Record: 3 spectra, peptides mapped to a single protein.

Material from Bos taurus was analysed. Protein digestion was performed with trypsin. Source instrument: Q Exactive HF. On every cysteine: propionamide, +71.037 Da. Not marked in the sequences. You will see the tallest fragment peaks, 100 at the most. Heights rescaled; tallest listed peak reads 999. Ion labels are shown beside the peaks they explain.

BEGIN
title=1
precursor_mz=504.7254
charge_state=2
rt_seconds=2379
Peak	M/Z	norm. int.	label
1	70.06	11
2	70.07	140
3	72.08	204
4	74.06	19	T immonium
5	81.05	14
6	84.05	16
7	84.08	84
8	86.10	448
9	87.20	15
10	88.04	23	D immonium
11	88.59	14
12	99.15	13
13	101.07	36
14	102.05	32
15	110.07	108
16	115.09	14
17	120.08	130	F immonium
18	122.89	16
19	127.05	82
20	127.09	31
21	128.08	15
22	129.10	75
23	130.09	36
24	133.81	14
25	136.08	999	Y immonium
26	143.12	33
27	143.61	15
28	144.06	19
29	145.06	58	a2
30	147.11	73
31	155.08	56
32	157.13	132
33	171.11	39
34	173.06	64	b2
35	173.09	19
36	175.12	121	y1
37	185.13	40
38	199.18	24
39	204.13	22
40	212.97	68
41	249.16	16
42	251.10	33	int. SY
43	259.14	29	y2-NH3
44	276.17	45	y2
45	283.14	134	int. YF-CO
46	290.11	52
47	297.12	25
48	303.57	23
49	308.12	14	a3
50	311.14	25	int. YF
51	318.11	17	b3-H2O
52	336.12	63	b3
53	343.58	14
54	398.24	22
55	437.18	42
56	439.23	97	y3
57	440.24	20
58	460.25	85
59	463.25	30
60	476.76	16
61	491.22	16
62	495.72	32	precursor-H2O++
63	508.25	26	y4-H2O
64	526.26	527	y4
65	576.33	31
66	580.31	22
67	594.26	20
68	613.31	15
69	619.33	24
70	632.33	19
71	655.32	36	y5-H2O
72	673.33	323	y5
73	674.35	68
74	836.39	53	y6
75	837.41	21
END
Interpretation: GDYFSYTR, confident, 99%

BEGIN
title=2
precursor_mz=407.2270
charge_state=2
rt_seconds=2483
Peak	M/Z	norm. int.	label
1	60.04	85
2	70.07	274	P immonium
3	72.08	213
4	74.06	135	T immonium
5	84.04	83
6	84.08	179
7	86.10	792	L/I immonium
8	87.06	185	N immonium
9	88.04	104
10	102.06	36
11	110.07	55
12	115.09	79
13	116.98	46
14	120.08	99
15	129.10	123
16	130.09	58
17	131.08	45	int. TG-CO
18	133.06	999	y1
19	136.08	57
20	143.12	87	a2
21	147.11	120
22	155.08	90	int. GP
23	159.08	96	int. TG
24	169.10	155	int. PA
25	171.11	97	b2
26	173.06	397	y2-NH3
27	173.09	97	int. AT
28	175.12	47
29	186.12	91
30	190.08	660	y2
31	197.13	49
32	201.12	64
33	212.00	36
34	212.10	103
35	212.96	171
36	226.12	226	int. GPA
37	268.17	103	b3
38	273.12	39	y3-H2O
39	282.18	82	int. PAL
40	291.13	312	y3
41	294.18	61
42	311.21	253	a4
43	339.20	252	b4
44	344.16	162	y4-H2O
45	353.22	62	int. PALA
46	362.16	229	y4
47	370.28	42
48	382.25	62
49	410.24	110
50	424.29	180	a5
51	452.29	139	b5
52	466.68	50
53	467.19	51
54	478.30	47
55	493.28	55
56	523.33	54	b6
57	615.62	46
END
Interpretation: LGPALATGN, confident, 99%

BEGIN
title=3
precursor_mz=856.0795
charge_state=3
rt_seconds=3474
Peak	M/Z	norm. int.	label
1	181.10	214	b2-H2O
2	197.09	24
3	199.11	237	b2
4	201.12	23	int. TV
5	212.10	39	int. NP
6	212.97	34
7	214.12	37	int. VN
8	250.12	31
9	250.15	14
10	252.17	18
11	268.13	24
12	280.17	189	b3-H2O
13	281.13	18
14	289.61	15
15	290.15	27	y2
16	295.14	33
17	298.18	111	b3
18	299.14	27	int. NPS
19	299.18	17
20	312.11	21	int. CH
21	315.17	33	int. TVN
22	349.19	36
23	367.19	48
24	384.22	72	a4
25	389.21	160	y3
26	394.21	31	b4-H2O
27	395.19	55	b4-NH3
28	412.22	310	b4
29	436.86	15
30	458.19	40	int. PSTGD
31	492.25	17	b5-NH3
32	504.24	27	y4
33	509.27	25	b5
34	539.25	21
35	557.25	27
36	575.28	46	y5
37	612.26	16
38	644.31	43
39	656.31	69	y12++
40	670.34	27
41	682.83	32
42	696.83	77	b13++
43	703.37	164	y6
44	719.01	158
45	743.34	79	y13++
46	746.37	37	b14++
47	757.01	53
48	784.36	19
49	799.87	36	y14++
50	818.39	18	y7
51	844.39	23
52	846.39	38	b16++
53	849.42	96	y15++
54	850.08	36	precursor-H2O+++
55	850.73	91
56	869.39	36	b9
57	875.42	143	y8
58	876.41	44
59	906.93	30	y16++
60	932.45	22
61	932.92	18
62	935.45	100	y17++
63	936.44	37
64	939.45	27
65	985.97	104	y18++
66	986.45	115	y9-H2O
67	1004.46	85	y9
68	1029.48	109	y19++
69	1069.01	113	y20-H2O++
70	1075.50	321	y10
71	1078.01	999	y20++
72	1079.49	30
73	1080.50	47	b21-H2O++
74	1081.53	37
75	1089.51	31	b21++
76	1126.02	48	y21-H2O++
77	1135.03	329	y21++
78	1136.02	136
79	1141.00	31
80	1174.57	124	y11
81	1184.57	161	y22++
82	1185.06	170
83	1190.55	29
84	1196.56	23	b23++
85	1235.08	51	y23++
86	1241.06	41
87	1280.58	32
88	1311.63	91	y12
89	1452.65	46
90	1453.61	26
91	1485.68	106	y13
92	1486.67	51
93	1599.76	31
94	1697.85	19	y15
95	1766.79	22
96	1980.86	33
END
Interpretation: PTVNPSTGDVICHVAEGDKADVDR, confident, 99%

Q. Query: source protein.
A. Aldehyde dehydrogenase, mitochondrial (ALDH2, P20000).

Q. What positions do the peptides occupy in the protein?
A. PTVNPSTGDVICHVAEGDKADVDR (58-81), GDYFSYTR (168-175), LGPALATGN (199-207).

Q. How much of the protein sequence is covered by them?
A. 41 of its 520 residues (8%).